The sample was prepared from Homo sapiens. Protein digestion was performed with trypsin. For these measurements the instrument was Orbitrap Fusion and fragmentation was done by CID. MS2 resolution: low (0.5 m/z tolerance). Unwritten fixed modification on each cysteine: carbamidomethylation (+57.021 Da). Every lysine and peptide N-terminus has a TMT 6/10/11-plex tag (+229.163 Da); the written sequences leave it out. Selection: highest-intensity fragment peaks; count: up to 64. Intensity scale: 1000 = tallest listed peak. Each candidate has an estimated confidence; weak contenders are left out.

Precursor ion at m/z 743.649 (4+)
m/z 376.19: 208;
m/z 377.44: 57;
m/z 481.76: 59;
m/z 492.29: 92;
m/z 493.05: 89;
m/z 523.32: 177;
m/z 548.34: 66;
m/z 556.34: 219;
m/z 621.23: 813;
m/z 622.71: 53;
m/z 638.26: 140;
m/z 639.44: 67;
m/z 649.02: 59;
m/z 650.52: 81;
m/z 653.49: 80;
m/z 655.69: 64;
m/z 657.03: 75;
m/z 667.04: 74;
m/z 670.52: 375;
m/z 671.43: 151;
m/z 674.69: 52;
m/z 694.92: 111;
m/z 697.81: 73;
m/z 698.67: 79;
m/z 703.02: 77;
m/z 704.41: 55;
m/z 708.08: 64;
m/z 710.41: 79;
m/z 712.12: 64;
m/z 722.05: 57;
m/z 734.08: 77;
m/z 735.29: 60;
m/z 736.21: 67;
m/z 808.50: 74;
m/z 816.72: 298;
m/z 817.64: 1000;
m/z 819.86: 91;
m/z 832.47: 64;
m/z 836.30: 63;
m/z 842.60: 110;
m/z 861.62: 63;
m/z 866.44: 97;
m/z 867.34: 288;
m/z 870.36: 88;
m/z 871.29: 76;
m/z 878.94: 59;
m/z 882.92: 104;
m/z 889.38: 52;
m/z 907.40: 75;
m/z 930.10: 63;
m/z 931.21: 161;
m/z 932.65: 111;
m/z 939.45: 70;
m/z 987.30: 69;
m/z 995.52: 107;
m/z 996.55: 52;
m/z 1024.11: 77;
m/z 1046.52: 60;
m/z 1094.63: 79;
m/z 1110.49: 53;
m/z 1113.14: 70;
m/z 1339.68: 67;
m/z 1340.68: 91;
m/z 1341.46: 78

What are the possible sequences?
TNFDYLQEVPILTLDVNEDFK (99%)

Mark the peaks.
376.19 (y1+ +K) | 523.32 (y2+ +F) | 638.26 (y3+ +D) | 548.34 (y7++) | 712.12 (y10++ +LTL) | 816.72 (y12++ +PI) | 866.44 (y13++ +V) | 931.21 (y14++ +E) | 995.52 (y15++ +Q) | 870.36 (b5+) | 492.29 (b6++ +L) | 556.34 (b7++ +Q) | 1339.68 (b9+ +EV) | 670.52 (b9++) | 882.92 (b13++) | 621.23 (y3-NH3+ or b8++) | 639.44 (y3+ 13C)

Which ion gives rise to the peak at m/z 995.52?
For m/z 995.52, the assignment is y15++: the last 15 residues (QEVPILTLDVNEDFK), charge 2+.

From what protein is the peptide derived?
Deoxycytidine kinase (DCK, P27707), residues 223 to 243.

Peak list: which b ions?
b5, b6, b7, b9 and b13.